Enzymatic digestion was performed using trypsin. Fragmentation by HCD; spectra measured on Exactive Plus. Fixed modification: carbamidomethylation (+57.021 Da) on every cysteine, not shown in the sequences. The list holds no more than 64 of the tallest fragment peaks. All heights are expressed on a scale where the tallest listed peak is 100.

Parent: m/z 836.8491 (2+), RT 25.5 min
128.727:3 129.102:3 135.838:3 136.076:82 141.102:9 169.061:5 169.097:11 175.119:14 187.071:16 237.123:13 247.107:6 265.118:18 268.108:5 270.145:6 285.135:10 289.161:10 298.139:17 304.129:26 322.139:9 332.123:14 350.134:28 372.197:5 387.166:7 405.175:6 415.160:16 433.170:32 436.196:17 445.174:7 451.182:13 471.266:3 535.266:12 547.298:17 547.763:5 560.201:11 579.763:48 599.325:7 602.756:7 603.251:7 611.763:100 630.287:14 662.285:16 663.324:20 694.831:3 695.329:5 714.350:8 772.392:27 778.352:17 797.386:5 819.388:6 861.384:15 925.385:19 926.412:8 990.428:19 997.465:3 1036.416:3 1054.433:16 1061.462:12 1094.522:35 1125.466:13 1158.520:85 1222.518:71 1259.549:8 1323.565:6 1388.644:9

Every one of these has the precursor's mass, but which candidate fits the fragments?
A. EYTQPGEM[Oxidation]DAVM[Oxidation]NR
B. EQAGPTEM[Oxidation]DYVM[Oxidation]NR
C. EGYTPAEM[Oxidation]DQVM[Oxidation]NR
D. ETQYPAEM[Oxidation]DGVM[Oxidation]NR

Result: C, EGYTPAEM[Oxidation]DQVM[Oxidation]NR. Counting the matched b and y ions gives 5 for A, 4 for B, 16 for C and 5 for D.

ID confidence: 0.99
Annotated peaks:
immonium Y 136.076
int. PA-CO 141.102
b2-H2O 169.061
int. PA 169.097
y1 175.119
b2 187.071
int. YT-CO 237.123
int. YT-H2O 247.107
int. YT 265.118
int. TPA 270.145
y2 289.161
int. PAE 298.139
a3 322.139
b3-H2O 332.123
b3 350.134
y3-CH4SO 372.197
b4-H2O 433.170
y3 436.196
int. PAEM[Oxidation] 445.174
b4 451.182
y4-CH4SO 471.266
y4 535.266
int. PAEM[Oxidation]D 560.201
y10-CH4SO++ 579.763
y5-CH4SO 599.325
y10-H2O++ 602.756
y10-NH3++ 603.251
y10++ 611.763
y11-CH4SO++ 630.287
y11++ 662.285
y5 663.324
y6-CH4SO 714.350
y6 778.352
y7-CH4SO 861.384
y7 925.385
y8-CH4SO 990.428
y8-H2O 1036.416
y8 1054.433
y9-CH4SO 1061.462
y9 1125.466
y10-CH4SO 1158.520
y10 1222.518
y11 1323.565